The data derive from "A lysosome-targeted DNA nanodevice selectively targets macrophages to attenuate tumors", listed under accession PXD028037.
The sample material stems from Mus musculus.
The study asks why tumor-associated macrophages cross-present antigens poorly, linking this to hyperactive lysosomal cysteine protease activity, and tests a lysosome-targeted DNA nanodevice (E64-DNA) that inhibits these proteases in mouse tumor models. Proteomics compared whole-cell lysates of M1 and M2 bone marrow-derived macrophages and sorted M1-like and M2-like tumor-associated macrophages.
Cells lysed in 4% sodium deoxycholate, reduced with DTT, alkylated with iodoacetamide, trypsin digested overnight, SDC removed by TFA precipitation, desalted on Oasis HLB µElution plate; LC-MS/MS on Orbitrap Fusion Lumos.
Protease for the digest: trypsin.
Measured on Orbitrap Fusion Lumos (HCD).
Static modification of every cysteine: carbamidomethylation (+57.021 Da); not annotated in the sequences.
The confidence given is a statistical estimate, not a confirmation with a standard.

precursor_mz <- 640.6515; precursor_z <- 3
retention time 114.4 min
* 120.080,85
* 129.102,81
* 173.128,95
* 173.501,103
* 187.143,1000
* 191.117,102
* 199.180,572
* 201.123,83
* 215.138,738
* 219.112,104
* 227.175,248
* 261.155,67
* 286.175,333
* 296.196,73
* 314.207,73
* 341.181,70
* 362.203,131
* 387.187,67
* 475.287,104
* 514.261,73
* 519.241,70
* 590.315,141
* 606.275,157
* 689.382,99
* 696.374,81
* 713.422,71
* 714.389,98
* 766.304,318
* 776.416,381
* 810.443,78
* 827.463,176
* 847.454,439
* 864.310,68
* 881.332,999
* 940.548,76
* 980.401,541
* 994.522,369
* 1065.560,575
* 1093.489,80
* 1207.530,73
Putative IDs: {"LISLSAQNLVDCSNEEK": "confident, 99%"}
Calculated mass: 1918.9306 Da; Error: +1.1 ppm; Explained intensity: 44%; Bond coverage: 9 of 16; Organism: Mus musculus; Precursor neutral mass: 1918.933 Da; Order taken from the database: L4-Q7, N14-K17
Annotated peaks:
- 129.102: y(1)-H2O
- 173.128: internal-IS-CO
- 199.180: a(2)
- 201.123: internal-IS
- 227.175: b(2)
- 296.196: b(3)-H2O
- 314.207: b(3)
- 387.187: y(3)-H2O
- 519.241: y(4)
- 606.275: y(5)
- 713.422: b(7)
- 766.304: y(6)
- 810.443: b(8)-NH3
- 827.463: b(8)
- 864.310: y(7)-NH3
- 881.332: y(7)
- 940.548: b(9)
- 980.401: y(8)
- 1093.489: y(9)
- 1207.530: y(10)